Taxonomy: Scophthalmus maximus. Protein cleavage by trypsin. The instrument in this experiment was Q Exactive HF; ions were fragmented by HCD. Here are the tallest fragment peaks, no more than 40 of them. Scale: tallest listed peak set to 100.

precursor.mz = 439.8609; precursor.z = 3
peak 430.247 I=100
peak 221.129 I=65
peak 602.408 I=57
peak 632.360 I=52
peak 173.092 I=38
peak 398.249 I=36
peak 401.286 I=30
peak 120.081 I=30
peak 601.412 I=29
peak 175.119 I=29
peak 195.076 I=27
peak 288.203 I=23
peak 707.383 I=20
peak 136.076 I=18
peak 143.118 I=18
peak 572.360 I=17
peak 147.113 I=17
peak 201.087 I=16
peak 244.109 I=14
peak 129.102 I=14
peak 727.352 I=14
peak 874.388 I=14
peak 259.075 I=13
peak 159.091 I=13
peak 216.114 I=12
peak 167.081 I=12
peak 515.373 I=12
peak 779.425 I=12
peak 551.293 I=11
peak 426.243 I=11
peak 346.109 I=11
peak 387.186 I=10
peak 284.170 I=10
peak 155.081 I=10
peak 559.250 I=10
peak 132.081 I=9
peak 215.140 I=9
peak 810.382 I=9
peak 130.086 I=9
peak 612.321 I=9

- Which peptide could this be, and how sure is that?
  AEGWM(ox)DWAAHK 0.99

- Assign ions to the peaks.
  147.113 y1, 284.170 y2, 426.243 y4, 612.321 y5, 727.352 y6, 874.388 y7, 559.250 y9(2+), 201.087 b2, 129.102 y1-H2O, 130.086 y1-NH3, 173.092 a2, 159.091 imm. W

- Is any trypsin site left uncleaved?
  It has none.

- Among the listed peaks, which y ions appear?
  y1, y2, y4, y5, y6, y7 and y9.

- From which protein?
  N-myc downstream regulated 1a (NDRG1, A0A8D3AKV6), residues 168 to 178 (not unique: other genes encoding it, 1).